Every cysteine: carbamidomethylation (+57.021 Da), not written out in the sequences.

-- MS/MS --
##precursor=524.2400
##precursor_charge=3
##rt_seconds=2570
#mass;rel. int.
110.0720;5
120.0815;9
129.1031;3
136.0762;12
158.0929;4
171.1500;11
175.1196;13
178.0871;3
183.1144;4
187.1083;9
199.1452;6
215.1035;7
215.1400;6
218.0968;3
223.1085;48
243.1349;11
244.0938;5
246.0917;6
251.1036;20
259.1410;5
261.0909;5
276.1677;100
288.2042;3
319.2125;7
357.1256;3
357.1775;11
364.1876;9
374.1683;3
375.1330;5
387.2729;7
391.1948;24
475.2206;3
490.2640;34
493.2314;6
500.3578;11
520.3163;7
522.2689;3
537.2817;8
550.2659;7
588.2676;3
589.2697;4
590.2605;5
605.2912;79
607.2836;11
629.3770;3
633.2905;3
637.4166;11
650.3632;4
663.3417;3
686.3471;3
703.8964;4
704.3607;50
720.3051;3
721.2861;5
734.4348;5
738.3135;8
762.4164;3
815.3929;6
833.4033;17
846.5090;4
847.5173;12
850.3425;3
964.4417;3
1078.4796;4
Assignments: {"136.0762": "Imm-Y", "158.0929": "y1-NH3+", "175.1196": "y1+", "187.1083": "int VD-CO", "215.1035": "int VD", "215.1400": "int LE-CO", "218.0968": "int NM-CO", "223.1085": "a2+", "243.1349": "int LE", "244.0938": "int EN", "246.0917": "int NM", "251.1036": "b2+", "259.1410": "y2-NH3+", "261.0909": "int ME", "276.1677": "y2+", "357.1256": "int ENM-H2O", "357.1775": "int LEN", "364.1876": "b3+", "374.1683": "y3-NH3+", "375.1330": "int ENM", "391.1948": "y3+", "475.2206": "b4-H2O+", "490.2640": "y4+", "493.2314": "b4+", "588.2676": "y5-NH3+", "589.2697": "b5-H2O+", "605.2912": "y5+", "686.3471": "y6-H2O+", "704.3607": "y6+", "720.3051": "b6-H2O+", "721.2861": "b6-NH3+", "738.3135": "b6+", "815.3929": "y7-H2O+", "833.4033": "y7+", "964.4417": "y8+", "1078.4796": "y9+"}
Putative peptide: SYLENMEVDVDTR
Match probability: 99%
Also possible: -
Elemental formula: C65H103N17O26S | Calculated mass: 1569.6981 Da | Protein match: Glutamate--cysteine ligase catalytic subunit (GCLC, P48506) | Organism: Homo sapiens | Precursor neutral mass: 1569.698 Da

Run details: Derived from Homo sapiens. Fragmentation method: HCD.